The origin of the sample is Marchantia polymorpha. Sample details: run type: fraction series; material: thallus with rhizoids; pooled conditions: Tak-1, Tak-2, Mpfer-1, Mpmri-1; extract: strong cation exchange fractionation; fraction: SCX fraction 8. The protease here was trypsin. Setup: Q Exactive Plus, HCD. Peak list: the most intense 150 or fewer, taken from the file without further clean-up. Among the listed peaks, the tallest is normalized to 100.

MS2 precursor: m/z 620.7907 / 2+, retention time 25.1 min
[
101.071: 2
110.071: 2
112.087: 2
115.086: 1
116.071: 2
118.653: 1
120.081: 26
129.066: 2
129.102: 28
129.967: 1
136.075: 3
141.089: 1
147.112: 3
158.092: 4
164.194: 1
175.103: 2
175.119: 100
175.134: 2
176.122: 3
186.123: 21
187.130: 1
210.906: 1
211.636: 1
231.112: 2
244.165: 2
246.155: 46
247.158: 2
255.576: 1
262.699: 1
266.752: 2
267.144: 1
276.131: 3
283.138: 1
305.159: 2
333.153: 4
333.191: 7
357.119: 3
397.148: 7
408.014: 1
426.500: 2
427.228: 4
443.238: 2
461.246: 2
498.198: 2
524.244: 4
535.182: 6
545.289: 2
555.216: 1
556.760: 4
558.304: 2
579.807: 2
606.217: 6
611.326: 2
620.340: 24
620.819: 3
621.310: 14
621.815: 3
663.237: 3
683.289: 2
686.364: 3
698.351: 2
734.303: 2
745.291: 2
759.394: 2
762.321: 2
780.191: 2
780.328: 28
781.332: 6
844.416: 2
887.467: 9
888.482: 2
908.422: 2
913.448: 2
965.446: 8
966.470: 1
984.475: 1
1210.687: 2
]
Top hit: GAFGKPQGTC(+47.98)AR (90%)
Modified residues: trioxidation on C10 | Chemical formula: C50H81N17O18S | Calculated mass: 1239.5666 Da | Precursor error: +0.2 ppm | Explained intensity: 67% | Bonds covered: 10 of 11 | Measured neutral mass: 1239.567 Da | Residues the ladder does not order: G1-A2
Marked peaks:
m/z 101.071: a2
m/z 112.087: imm(R-17)
m/z 120.081: imm(F)
m/z 129.066: b2
m/z 158.092: y1-17
m/z 175.119: y1
m/z 176.122: y1 isotope
m/z 186.123: internal-GK
m/z 246.155: y2
m/z 247.158: y2 isotope
m/z 276.131: b3
m/z 283.138: internal-PQG
m/z 305.159: a4
m/z 333.153: b4
m/z 333.191: internal-FGK
m/z 397.148: y3
m/z 443.238: b5-18
m/z 461.246: b5
m/z 498.198: y4
m/z 535.182: internal-PQGTC(+47.98)
m/z 555.216: y5
m/z 556.760: y10^2+
m/z 558.304: b6
m/z 606.217: internal-PQGTC(+47.98)A
m/z 683.289: y6
m/z 686.364: b7
m/z 762.321: y7-18
m/z 780.328: y7
m/z 781.332: y7 isotope
m/z 844.416: b9
m/z 908.422: y8
m/z 965.446: y9